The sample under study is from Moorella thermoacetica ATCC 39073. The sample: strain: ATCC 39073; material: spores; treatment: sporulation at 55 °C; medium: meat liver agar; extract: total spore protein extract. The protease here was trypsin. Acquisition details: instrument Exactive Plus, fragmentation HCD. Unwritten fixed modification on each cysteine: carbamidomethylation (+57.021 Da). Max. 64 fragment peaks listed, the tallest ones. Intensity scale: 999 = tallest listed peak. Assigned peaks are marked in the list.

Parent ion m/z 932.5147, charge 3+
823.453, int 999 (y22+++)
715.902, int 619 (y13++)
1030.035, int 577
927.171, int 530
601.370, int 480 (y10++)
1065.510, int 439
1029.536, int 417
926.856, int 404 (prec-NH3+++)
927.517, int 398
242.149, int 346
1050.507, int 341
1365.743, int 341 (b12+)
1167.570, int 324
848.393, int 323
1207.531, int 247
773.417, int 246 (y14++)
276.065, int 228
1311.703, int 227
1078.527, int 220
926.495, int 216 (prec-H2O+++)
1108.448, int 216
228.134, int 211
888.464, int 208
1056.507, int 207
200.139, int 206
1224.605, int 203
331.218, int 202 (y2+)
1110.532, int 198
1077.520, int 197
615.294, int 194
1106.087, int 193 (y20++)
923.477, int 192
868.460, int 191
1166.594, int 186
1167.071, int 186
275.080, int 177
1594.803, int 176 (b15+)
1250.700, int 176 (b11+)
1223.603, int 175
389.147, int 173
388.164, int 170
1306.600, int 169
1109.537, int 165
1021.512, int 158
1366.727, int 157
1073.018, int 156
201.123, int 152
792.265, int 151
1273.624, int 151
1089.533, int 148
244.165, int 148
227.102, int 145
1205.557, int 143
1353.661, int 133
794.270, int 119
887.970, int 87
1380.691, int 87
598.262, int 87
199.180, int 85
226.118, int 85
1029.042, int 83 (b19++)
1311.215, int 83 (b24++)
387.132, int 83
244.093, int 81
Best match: VLDTRPQLVIDDGGDLVHLLHTGRR
Reliability: probable, 90%
Other possibilities: none
PTMs: none; Formula: C121H203N39O37; Calculated monoisotopic mass: 2794.5202 Da; Mass error: +0.7 ppm; Stretches of unproven order: V1-D3, T4-R5, P6-D11, G13-D15, L16-L19, L20-G23